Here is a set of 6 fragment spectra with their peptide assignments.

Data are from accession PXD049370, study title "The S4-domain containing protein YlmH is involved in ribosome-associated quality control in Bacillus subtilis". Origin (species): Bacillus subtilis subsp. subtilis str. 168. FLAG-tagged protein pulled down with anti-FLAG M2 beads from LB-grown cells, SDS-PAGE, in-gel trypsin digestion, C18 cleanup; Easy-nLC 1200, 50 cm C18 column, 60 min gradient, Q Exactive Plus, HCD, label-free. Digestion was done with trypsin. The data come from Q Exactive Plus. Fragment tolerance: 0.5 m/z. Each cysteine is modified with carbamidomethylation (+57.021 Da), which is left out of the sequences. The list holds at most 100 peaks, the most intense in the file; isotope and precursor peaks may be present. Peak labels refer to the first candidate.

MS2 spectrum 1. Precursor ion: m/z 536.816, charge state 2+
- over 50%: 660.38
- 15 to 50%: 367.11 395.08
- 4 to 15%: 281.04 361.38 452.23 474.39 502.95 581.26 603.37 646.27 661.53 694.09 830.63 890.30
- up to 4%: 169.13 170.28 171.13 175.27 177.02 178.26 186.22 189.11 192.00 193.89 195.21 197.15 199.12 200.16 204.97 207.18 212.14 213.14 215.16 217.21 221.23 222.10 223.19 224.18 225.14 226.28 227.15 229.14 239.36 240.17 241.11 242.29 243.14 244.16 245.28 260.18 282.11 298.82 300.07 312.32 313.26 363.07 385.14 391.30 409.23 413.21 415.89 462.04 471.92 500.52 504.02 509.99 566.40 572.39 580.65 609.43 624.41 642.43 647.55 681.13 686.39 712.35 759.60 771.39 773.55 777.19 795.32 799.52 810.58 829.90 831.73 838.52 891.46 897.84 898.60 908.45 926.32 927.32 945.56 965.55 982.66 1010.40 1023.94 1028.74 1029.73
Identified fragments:
y3 +TLK 361.38
y4 +I 474.39
y5 +E 603.37
y6 +G 660.38
y8 +GI 830.63
y8^2 415.89
b4 413.21
y6-H2O 642.43
b2-H2O 225.14
b4-H2O 395.08
b5-H2O 452.23
b6-H2O 581.26
b8-H2O 795.32
a2 215.16
a4 385.14
y6 M+1 661.53
y8 M+1 831.73
Assignment: ELGIGEITLK (confident)
Chemical formula: C48H85N11O16
Bonds covered: 5 of 9
Organism: Bacillus subtilis

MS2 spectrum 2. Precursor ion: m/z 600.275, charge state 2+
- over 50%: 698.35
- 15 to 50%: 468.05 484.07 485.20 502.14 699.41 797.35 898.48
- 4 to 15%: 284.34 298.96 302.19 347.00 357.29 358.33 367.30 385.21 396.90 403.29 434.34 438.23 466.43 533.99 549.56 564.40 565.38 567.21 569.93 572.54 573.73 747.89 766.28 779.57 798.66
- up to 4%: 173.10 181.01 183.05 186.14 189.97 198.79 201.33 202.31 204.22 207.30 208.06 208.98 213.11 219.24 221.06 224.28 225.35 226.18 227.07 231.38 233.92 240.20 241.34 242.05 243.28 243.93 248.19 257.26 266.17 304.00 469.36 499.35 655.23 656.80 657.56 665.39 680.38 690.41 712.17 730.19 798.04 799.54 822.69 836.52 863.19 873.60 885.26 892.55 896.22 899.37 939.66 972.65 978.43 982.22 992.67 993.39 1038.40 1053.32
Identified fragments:
y4 434.34
y6 +TY 698.35
y7 +V 797.35
y8 +T 898.48
b3 +DGE 302.19
b4 +T 403.29
b5 +V 502.14
b7 +TY 766.28
b10 +SAE 1053.32
y6-H2O 680.38
b4-H2O 385.21
b5-H2O 484.07
y6 M+1 699.41
y8 M+1 899.37
Assignment: DGETVTYSAEK (confident)
Chemical formula: C50H78N12O22
Bonds covered: 5 of 10
Organism: Bacillus subtilis

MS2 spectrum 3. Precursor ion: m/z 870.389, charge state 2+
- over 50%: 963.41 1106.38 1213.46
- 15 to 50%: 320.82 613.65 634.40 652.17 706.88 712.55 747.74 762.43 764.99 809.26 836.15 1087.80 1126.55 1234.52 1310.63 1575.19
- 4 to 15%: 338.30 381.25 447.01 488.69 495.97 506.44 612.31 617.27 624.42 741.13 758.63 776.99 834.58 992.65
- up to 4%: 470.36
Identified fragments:
y5 506.44
y6 +Q 634.40
y7 +I 747.74
y9 +SE 963.41
y10 +Y 1126.55
y11 +S 1213.46
b5 470.36
b11 1106.38
b12 +Q 1234.52
y6-NH3 617.27
y13-NH3 1310.63
y15-H2O^2 762.43
Assignment: (pyro)-QSVDGGSYSEIQNSSAK (fairly confident)
Chemical formula: C71H110N20O31
Bonds covered: 7 of 16
Organism: Bacillus subtilis

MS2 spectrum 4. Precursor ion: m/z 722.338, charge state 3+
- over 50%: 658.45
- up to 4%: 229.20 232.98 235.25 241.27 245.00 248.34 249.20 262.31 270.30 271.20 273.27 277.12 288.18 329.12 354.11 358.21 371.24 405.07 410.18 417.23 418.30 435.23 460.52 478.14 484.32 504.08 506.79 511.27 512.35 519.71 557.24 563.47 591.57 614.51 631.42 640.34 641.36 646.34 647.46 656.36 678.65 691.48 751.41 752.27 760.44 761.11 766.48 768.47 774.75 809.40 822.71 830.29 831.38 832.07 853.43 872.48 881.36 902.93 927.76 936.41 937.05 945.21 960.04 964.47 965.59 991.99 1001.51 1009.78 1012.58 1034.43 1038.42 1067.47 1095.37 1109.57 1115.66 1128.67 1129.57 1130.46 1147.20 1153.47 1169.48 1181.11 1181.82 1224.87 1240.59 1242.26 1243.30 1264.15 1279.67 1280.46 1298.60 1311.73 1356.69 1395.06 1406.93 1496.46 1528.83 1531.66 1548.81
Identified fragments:
y6 646.34
y15^2 881.36
y16^2 +Q 945.21
y6 M+1 647.46
Assignment: FEQVLHEEDDNYDAVLTK (fairly confident)
Chemical formula: C95H141N23O35
Bonds covered: 3 of 17
Organism: Bacillus subtilis

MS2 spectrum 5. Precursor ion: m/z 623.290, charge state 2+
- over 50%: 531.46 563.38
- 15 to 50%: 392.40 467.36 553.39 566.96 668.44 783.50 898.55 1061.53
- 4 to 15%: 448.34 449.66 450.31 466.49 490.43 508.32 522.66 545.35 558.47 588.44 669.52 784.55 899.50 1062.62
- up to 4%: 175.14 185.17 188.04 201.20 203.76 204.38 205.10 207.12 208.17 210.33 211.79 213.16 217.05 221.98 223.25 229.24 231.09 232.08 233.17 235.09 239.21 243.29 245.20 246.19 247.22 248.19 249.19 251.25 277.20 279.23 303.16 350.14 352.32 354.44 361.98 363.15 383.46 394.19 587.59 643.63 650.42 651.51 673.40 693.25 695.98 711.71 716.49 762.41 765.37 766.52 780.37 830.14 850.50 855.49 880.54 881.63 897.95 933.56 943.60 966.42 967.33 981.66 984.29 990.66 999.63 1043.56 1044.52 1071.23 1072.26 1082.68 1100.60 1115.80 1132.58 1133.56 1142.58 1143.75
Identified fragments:
y3 +YKR 466.49
y4 +S 553.39
y5 +D 668.44
y6 +D 783.50
y6^2 392.40
y7 +D 898.55
y7^2 449.66
y8 +Y 1061.53
y8^2 531.46
y9 +A 1132.58
y9^2 566.96
b6 693.25
y3-H2O 448.34
y7-H2O 880.54
y5 M+1 669.52
y6 M+1 784.55
y7-H2O M+1 881.63
y7 M+1 899.50
y8 M+1 1062.62
y9 M+1 1133.56
Assignment: LAYDDDSYKR (confident)
Chemical formula: C54H80N14O20
Bonds covered: 7 of 9
Organism: Bacillus subtilis

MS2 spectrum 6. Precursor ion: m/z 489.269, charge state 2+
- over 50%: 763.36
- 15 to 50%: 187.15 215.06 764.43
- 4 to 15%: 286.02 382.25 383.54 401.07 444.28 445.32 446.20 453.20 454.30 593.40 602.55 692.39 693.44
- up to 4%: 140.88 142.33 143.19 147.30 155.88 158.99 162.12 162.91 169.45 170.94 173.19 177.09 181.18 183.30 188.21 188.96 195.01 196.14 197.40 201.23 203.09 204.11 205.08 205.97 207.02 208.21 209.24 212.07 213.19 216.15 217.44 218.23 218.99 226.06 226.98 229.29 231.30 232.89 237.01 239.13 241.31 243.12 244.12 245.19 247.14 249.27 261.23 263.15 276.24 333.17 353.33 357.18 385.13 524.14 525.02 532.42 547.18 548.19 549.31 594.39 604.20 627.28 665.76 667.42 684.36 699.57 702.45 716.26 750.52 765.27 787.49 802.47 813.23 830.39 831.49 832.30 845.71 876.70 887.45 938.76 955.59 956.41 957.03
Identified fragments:
y3 +GEK 333.17
y5 +M(ox)I 593.40
y6 +V 692.39
y7 +A 763.36
y7^2 382.25
b2 +TL 215.06
b3 +A 286.02
b4 +V 385.13
b7 +M(ox)IG 702.45
b8 +E 831.49
b8-H2O 813.23
a2 187.15
a4 357.18
y5 M+1 594.39
y6 M+1 693.44
y7 M+1 764.43
b8 M+1 832.30
Assignment: TLAVM(ox)IGEK (confident)
Chemical formula: C42H76N10O14S
Bonds covered: 6 of 8
Organism: Bacillus subtilis